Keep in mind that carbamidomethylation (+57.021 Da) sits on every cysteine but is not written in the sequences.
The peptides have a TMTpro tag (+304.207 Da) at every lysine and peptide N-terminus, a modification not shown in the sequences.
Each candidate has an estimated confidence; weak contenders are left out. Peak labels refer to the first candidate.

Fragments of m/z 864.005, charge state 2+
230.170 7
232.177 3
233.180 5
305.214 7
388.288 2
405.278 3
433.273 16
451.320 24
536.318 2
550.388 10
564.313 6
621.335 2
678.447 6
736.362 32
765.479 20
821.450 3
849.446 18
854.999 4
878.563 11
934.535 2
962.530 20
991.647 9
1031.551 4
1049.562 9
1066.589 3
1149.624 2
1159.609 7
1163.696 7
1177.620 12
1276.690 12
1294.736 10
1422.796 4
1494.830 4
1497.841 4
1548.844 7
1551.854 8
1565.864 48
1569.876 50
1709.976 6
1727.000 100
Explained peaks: 451.320: y1 +K; 550.388: y2 +V; 678.447: y3 +Q; 765.479: y4 +S; 878.563: y5 +L; 991.647: y6 +I; 1163.696: y8 +GD; 1294.736: y9 +M; 433.273: b1 +Q; 564.313: b2 +M; 621.335: b3 +G; 736.362: b4 +D; 849.446: b5 +I; 962.530: b6 +L; 1049.562: b7 +S; 1177.620: b8 +Q; 1276.690: b9 +V; 1031.551: b7-H2O; 1159.609: b8-H2O; 405.278: a1; 536.318: a2; 821.450: a5; 934.535: a6; 1149.624: a8; 854.999: parent-H2O 2+; 1727.000: parent; 305.214: cleaved tag
Best match: QMGDILSQVK
Confidence: near certain
Intensity explained: 70%
Bond coverage: 9 of 9
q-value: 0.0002

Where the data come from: The specimen is from Rattus norvegicus. Sample conditions: material: hippocampus; time: aged (70 weeks old at start); tmt mix: ethanol gavage and water gavage rats; fraction: 10. Digestion was done with trypsin. Measurements were performed with Q Exactive HF as the instrument.